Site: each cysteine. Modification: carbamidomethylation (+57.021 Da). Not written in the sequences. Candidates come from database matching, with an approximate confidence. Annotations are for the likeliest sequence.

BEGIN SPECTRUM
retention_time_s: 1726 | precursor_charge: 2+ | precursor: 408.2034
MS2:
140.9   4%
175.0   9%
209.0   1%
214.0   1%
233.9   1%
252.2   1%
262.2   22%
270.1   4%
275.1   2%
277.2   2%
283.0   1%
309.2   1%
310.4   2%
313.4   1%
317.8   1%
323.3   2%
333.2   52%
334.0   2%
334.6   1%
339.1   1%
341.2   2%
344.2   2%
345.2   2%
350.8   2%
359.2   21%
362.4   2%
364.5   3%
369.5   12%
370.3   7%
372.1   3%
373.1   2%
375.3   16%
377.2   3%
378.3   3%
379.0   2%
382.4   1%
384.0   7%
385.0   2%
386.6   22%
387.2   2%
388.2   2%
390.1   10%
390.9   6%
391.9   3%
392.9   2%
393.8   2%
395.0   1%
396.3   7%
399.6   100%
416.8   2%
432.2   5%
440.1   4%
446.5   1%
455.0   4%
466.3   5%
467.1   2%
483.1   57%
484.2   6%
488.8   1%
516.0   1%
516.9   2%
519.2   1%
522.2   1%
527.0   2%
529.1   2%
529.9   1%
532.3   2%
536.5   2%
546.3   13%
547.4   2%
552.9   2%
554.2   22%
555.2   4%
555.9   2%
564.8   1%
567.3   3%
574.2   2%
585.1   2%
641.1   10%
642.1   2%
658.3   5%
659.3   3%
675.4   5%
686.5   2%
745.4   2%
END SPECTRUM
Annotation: 140.9 [b1], 175.0 [y1], 262.2 [y2], 270.1 [b2], 333.2 [y3], 384.0 [b3], 385.0 [b3 isotope], 399.6 [p-H2O^2+], 432.2 [y4], 466.3 [b4-NH3], 483.1 [b4], 484.2 [b4 isotope], 546.3 [y5], 547.4 [y5 isotope], 554.2 [b5], 555.2 [b5 isotope], 641.1 [b6], 642.1 [b6 isotope], 658.3 [y6-NH3], 675.4 [y6]
Assignment: [Carbamyl]-PENVASR
Probability correct: 0.90
Mods: carbamylation on the N-terminus; Chemical formula: C32H54N12O13; Share of listed intensity explained: 61%; Bond coverage: 6 of 6; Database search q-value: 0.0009; Organism: Mus musculus; Neutral mass: 814.392 Da; Residues the ladder does not order: none

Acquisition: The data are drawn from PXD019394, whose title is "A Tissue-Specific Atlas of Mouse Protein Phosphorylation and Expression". The sample was taken from Mus musculus. Conditions of this sample: run type: fraction series; material: testis; extract: phosphopeptides, SCX-IMAC enrichment; fraction: 4. Digestion enzyme: trypsin. Spectra were acquired by CID fragmentation; the instrument was LTQ Orbitrap. The fragment scans are low resolution (about ±0.5 m/z).